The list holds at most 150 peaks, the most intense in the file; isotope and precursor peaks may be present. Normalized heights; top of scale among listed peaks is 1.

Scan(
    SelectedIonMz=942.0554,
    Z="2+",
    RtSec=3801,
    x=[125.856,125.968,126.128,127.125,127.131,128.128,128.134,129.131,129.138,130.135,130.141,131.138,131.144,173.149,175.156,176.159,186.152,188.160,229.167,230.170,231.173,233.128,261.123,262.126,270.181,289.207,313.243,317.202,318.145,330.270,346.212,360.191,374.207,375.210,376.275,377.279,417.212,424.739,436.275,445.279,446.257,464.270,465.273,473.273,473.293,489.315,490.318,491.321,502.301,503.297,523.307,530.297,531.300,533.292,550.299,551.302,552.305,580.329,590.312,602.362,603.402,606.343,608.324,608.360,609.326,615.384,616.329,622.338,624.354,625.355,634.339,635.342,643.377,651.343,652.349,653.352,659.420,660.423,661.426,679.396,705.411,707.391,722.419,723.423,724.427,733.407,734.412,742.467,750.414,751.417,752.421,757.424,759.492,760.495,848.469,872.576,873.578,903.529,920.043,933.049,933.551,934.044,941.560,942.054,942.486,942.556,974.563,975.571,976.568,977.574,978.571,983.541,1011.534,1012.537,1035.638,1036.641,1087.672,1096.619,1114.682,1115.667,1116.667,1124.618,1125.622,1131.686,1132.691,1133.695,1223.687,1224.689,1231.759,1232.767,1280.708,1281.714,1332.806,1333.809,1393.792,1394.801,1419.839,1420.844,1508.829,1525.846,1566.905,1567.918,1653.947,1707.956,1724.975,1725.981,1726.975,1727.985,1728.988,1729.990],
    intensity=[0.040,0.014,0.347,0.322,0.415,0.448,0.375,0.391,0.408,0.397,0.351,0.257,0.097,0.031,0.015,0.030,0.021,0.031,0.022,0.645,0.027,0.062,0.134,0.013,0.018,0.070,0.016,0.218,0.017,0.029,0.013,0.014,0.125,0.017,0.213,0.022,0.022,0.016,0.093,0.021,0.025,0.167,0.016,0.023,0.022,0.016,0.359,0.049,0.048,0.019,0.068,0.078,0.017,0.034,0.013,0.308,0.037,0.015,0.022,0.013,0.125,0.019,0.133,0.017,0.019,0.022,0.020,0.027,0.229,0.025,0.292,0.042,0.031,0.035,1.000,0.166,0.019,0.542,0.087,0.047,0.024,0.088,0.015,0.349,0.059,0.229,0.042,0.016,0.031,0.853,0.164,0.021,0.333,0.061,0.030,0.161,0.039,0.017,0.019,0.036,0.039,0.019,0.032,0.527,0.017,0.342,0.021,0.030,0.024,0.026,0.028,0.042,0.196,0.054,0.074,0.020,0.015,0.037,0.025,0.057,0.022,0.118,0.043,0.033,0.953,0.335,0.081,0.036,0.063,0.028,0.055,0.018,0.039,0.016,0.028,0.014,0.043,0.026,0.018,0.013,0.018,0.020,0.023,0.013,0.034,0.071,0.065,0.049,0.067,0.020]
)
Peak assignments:
mz,ion
376.28,y1 +K(+229.16)
490.32,y2 +N
603.40,y3 +I
660.42,y4 +G
759.49,y5 +V
872.58,y6 +I
1035.64,y7 +Y
1132.69,y8 +P
1231.76,y9 +V
1332.81,y10 +T
1419.84,y11 +S
1566.91,y12 +F
317.20,b1 +(+229.16)-S
464.27,b2 +F
551.30,b3 +S
652.35,b4 +T
751.42,b5 +V
848.47,b6 +P
1011.53,b7 +Y
1124.62,b8 +I
1223.69,b9 +V
1280.71,b10 +G
1393.79,b11 +I
473.29,y2-NH3
742.47,y5-NH3
1115.67,y8-NH3
446.26,b2-H2O
533.29,b3-H2O
634.34,b4-H2O
733.41,b5-H2O
289.21,a1
436.28,a2
523.31,a3
624.35,a4
723.42,a5
983.54,a7
1096.62,a8
933.05,parent-H2O²⁺
942.05,parent²⁺
233.13,internal-PY-CO
261.12,internal-PY
270.18,internal-IVG
360.19,internal-VPY
374.21,internal-PYI
473.27,internal-VPYI
530.30,internal-PYIVG
643.38,internal-PYIVGI
230.17,whole tag
126.13,reporter
127.13,reporter
127.13,reporter
128.13,reporter
128.13,reporter
129.13,reporter
129.14,reporter
130.14,reporter
130.14,reporter
131.14,reporter
131.14,reporter
231.17,whole tag iso1
262.13,internal-PY iso1
375.21,internal-PYI iso1
377.28,y1 iso1
465.27,b2 iso1
491.32,y2 iso1
531.30,internal-PYIVG iso1
552.31,b3 iso1
625.36,a4 iso1
635.34,b4-H2O iso1
653.35,b4 iso1
661.43,y4 iso1
724.43,a5 iso1
734.41,b5-H2O iso1
752.42,b5 iso1
760.50,y5 iso1
873.58,y6 iso1
933.55,parent-H2O²⁺ iso1
934.04,parent-H2O²⁺ iso2
942.56,parent²⁺ iso1
1012.54,b7 iso1
1036.64,y7 iso1
1116.67,y8-NH3 iso1
1125.62,b8 iso1
1133.70,y8 iso1
1224.69,b9 iso1
1232.77,y9 iso1
1281.71,b10 iso1
1333.81,y10 iso1
1394.80,b11 iso1
1420.84,y11 iso1
1567.92,y12 iso1
Leading candidate: (+229.16)-SFSTVPYIVGINK(+229.16) (99%)
Modified residues: a TMT 6/10/11-plex tag on the N-terminus and a TMT 6/10/11-plex tag on K13; Error: -0.4 ppm; Share of listed intensity explained: 90%; Cleavages seen: 12 of 12; Measured neutral mass: 1882.096 Da

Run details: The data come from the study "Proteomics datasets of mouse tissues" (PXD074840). The biological source of the sample is Mus musculus. Experimental condition: strain: C57BL/6N; sex: male and female mixed in TMT set. Cleaved with trypsin. Note that the data were acquired on Orbitrap Exploris 240 with HCD fragmentation.